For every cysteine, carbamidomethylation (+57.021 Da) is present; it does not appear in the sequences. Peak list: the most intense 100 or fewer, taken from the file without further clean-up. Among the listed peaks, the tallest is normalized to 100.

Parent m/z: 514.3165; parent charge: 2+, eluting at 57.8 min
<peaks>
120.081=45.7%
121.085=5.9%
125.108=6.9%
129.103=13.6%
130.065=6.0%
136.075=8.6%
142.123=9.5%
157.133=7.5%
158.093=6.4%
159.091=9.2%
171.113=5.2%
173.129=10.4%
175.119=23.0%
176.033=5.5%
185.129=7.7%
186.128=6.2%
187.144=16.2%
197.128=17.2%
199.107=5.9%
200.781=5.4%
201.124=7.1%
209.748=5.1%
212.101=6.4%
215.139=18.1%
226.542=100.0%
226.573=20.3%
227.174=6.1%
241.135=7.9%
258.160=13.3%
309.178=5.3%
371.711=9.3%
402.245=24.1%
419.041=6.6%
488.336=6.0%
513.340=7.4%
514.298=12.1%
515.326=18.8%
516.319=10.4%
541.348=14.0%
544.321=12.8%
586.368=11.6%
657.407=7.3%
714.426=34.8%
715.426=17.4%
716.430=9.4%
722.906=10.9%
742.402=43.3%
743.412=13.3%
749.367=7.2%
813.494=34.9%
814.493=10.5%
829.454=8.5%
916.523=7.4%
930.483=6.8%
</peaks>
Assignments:
813.494: y8
714.426: y7
175.119: y1
215.139: b2
715.426: y7 isotope
197.128: b2-H2O
187.144: a2
544.321: y5
814.493: y8 isotope
716.430: y7 2nd isotope
657.407: y6
158.093: y1-NH3
First choice: LTVGLANLAR - high, 99%
PTMs: none; Molecular formula: C45H82N14O13; Calculated mass: 1026.6186 Da; Cleavages seen: 5 of 9; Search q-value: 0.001; Measured neutral mass: 1026.618 Da; Order taken from the database: L1-T2, A6-A9

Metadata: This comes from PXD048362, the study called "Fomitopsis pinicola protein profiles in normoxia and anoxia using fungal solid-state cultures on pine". Species of origin: Fomitopsis pinicola. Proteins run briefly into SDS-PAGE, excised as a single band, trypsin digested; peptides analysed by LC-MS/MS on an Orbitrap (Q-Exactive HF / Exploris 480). Protein cleavage by trypsin. Instrument | Orbitrap Exploris 480.